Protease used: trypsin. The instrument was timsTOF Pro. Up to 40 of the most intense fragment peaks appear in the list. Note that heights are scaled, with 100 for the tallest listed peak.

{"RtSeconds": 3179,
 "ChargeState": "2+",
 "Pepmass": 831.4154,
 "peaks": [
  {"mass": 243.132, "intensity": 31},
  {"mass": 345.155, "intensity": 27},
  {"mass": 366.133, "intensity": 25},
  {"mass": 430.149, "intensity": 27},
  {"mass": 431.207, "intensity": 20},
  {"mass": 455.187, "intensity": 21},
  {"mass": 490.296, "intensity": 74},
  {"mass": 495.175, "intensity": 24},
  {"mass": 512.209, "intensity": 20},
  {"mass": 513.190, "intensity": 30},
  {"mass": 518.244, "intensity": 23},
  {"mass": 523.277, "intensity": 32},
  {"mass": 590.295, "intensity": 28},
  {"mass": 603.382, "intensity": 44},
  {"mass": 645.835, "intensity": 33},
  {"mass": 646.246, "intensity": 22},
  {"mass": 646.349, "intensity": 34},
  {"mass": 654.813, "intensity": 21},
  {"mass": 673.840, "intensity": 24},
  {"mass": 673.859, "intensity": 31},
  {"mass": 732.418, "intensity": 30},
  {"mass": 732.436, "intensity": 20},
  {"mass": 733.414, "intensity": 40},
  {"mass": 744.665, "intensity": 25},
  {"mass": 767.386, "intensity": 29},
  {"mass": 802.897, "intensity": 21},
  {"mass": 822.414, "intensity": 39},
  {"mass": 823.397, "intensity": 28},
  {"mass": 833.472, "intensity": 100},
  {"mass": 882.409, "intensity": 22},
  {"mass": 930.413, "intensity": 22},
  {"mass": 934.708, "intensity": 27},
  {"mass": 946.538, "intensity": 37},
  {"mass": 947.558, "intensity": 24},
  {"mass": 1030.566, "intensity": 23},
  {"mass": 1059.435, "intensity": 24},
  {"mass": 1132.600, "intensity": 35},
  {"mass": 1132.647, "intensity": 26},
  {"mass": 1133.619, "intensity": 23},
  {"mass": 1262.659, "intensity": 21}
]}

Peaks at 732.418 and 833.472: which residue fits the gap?
The interval measures 101.054 and matches threonine (T), residue mass 101.048.

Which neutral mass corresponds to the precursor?
First m/z − 1.00728, then × 2: 1660.816 Da.

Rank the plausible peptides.
GAGTNEDALTEILTTR
Certainty: 0.99

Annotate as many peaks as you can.
mz,ion
490.296,y4
512.209,b6-H2O
513.190,b6-NH3
603.382,y5
732.418,y6
767.386,y14++
802.897,y15++
822.414,parent-H2O++
833.472,y7
930.413,b10
946.538,y8
1059.435,b11
1132.600,y10

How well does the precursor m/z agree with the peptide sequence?
The expected m/z is 831.4207, making the error -6.3 ppm.

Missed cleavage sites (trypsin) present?
Zero missed sites.